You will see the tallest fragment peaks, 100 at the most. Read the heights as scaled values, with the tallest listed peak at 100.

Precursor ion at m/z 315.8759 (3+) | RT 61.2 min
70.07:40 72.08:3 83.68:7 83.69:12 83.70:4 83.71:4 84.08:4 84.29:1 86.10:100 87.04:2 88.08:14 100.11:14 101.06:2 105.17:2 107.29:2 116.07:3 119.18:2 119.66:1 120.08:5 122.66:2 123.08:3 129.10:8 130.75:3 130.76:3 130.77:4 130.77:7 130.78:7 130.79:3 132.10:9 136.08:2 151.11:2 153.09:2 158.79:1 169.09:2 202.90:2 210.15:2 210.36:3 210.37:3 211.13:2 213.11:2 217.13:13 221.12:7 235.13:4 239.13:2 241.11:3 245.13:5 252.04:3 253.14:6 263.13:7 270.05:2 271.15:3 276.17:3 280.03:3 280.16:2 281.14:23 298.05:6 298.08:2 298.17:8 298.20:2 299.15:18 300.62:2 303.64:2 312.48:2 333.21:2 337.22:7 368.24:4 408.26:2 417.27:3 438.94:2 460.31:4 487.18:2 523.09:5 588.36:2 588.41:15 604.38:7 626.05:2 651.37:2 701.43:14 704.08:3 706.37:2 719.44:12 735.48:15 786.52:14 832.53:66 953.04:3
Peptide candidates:
- LPFKKSLL - secure, 99%
Mods: none | Molecular formula: C47H80N10O10 | Intensity explained: 49% | Bond coverage: 6 of 7 | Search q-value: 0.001 | Stretches of unproven order: K5-S6
Matched peaks:
* 70.07 = immonium P
* 84.08 = immonium K-NH3
* 86.10 = immonium L/I
* 120.08 = immonium F
* 132.10 = y1
* 217.13 = int. PF-CO
* 245.13 = int. PF
* 276.17 = int. FK
* 368.24 = y6^2+
* 460.31 = y4
* 588.41 = y5
* 701.43 = b6
* 735.48 = y6
* 832.53 = y7

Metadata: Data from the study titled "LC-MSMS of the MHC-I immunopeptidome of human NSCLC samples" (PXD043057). The sample under study is from Homo sapiens. Sample conditions: material: lung tumor tissue; clinical group: non-small cell lung carcinoma; extract: MHC class I immunoprecipitation (W6/32), eluted peptides. Take into account that no protease digestion was applied to these peptides. Which instrument? orbitrap.